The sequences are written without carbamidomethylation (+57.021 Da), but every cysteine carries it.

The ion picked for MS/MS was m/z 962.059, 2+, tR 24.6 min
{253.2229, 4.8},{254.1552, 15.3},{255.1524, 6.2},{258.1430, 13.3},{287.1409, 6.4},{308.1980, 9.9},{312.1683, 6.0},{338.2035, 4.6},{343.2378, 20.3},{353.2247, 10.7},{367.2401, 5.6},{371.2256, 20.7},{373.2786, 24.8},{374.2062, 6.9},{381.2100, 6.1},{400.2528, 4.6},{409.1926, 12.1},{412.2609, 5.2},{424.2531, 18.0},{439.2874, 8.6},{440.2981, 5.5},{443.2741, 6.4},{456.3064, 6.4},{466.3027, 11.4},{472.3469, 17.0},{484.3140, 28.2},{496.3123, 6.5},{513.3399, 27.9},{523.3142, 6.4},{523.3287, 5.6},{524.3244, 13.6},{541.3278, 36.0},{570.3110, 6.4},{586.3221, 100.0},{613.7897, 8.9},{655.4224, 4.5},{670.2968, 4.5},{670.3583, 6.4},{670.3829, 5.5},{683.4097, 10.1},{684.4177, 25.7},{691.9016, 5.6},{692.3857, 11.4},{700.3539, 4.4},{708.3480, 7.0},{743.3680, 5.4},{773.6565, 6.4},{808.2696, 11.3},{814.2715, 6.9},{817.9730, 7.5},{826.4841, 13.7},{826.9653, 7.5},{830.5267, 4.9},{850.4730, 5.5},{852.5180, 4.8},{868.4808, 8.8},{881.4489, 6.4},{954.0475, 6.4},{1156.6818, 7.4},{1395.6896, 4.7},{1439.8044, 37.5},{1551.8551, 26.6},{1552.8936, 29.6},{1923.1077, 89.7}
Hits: {"LSAVLGPETGGINELVLLK": "90%"}
Mods: none
Chemical formula: C87H151N21O27
Share of listed intensity explained: 46%
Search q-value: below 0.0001
Source protein: ABC transporter permease (Amuc_1992, B2UP32)
Identified fragments:
{253.2229, 4.8} (unknown),{254.1552, 15.3} (unknown),{255.1524, 6.2} (unknown),{258.1430, 13.3} (int SAV),{287.1409, 6.4} (unknown),{308.1980, 9.9} (unknown),{312.1683, 6.0} (unknown),{338.2035, 4.6} (unknown),{343.2378, 20.3} (unknown),{353.2247, 10.7} (b4-H2O),{367.2401, 5.6} (unknown),{371.2256, 20.7} (b4),{373.2786, 24.8} (y3),{374.2062, 6.9} (unknown),{381.2100, 6.1} (unknown),{400.2528, 4.6} (unknown),{409.1926, 12.1} (unknown),{412.2609, 5.2} (unknown),{424.2531, 18.0} (unknown),{439.2874, 8.6} (unknown),{440.2981, 5.5} (unknown),{443.2741, 6.4} (unknown),{456.3064, 6.4} (unknown),{466.3027, 11.4} (b5-H2O),{472.3469, 17.0} (y4),{484.3140, 28.2} (b5),{496.3123, 6.5} (unknown),{513.3399, 27.9} (a6),{523.3142, 6.4} (unknown),{523.3287, 5.6} (b6-H2O),{524.3244, 13.6} (unknown),{541.3278, 36.0} (b6),{570.3110, 6.4} (unknown),{586.3221, 100.0} (unknown),{613.7897, 8.9} (unknown),{655.4224, 4.5} (unknown),{670.2968, 4.5} (unknown),{670.3583, 6.4} (unknown),{670.3829, 5.5} (unknown),{683.4097, 10.1} (unknown),{684.4177, 25.7} (unknown),{691.9016, 5.6} (y13 2+),{692.3857, 11.4} (unknown),{700.3539, 4.4} (unknown),{708.3480, 7.0} (unknown),{743.3680, 5.4} (unknown),{773.6565, 6.4} (unknown),{808.2696, 11.3} (unknown),{814.2715, 6.9} (unknown),{817.9730, 7.5} (y16-NH3 2+),{826.4841, 13.7} (y16 2+),{826.9653, 7.5} (unknown),{830.5267, 4.9} (unknown),{850.4730, 5.5} (b9-H2O),{852.5180, 4.8} (unknown),{868.4808, 8.8} (b9),{881.4489, 6.4} (unknown),{954.0475, 6.4} (unknown),{1156.6818, 7.4} (y11),{1395.6896, 4.7} (unknown),{1439.8044, 37.5} (y14),{1551.8551, 26.6} (unknown),{1552.8936, 29.6} (y15),{1923.1077, 89.7} (precursor)

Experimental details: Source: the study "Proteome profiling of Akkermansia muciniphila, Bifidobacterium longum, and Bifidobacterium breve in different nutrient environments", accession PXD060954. This sample is of Akkermansia muciniphila ATCC BAA-835 origin. Experimental condition: strain: ATCC BAA-835; treatment: monoculture; medium: BHI base medium; material: cell pellet; time: 24 h. Digest: trypsin. Mass spectrometer: timsTOF Pro.